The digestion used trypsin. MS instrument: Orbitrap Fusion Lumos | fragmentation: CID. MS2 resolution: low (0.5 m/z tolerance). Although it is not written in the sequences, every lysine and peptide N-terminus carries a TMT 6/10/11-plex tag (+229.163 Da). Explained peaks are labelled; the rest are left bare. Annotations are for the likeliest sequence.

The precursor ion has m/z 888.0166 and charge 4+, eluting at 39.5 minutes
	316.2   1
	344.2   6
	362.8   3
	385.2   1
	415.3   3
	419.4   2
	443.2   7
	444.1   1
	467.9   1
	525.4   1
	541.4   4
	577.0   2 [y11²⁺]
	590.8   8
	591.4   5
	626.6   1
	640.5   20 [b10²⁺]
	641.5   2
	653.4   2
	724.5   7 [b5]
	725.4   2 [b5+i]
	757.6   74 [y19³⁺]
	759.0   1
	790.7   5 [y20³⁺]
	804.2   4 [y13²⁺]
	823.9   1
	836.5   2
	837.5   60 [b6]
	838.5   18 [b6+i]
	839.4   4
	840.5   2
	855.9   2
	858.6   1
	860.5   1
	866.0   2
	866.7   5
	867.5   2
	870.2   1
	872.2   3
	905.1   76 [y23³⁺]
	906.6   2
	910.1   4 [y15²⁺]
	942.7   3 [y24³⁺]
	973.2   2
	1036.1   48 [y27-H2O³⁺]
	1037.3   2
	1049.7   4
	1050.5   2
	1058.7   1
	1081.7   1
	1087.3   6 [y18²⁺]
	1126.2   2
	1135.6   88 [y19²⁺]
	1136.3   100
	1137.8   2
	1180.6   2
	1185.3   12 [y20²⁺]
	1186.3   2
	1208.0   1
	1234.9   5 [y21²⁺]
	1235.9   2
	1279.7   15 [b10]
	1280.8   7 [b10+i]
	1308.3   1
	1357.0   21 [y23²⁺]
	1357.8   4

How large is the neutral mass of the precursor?
3548.037 Da; that is (m/z − 1.00728) times 4.

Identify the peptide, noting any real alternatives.
1) VPVQALPM[+15.9949]VVPPQEPDKPPANVATTLPIR (prob. 0.99)